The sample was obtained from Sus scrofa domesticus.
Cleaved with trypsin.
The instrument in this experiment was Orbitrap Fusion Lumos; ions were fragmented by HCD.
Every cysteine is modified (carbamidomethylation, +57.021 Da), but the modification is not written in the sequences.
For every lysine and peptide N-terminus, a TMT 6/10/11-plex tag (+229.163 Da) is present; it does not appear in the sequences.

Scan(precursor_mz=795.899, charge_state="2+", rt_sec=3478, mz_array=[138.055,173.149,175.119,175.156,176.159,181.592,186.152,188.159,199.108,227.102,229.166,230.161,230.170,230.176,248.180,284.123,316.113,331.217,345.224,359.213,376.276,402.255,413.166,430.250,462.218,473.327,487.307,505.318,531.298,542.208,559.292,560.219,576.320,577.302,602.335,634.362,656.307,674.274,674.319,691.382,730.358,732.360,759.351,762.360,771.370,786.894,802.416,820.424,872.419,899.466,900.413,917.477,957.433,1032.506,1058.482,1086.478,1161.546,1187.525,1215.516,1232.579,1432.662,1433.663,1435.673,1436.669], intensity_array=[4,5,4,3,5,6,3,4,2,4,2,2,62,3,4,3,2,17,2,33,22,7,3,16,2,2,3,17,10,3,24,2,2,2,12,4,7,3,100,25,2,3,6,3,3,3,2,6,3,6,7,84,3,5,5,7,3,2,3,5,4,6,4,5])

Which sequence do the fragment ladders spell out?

Since the precursor at m/z 795.899 has charge 2+, its neutral mass is 1589.783 Da.

From a start of water plus a proton (19.018), the y ions read from the C-terminal end:
y1 376.276: +357.258 = K(+229.16)
y2 505.318: +129.042 = E
y3 634.362: +129.044 = E
y4 691.382: +57.020 = G
y5 820.424: +129.042 = E
y6 917.477: +97.053 = P
y7 1032.506: +115.029 = D
y8 1161.546: +129.040 = E
y9 1232.579: +71.033 = A
Whole peptide (MH+) minus the last y ion: 358.21 = E with the terminal +229.16

b series, read from the N-terminus, beginning at a proton (1.007):
b1 359.213: +358.206 = E with the terminal +229.16
b2 430.250: +71.037 = A
b3 559.292: +129.042 = E
b4 674.319: +115.027 = D
b5 771.370: +97.051 = P
b6 900.413: +129.043 = E
b7 957.433: +57.020 = G
b8 1086.478: +129.045 = E
b9 1215.516: +129.038 = E
From the final b ion to the full peptide (MH+, water subtracted): 357.26 = K(+229.16)

Spectrum assigned to EAEDPEGEEK (calc. 1589.783 Da).

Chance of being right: 0.99
Ion assignments: y1 (376.276), y2 (505.318), y3 (634.362), y4 (691.382), y5 (820.424), y6 (917.477), y7 (1032.506), y8 (1161.546), y9 (1232.579), b1 (359.213), b2 (430.250), b3 (559.292), b4 (674.319), b5 (771.370), b6 (900.413), b7 (957.433), b8 (1086.478), b9 (1215.516), y2-H2O (487.307), y5-H2O (802.416), y6-H2O (899.466), b4-H2O (656.307), a1 (331.217), a2 (402.255), a3 (531.298), a6 (872.419), a8 (1058.482), a9 (1187.525), parent-H2O^2 (786.894), int PE-CO (199.108), int PE (227.102), int PEG (284.123), int AED (316.113), int AEDP (413.166), int PEGEE (542.208), tag ion (230.170)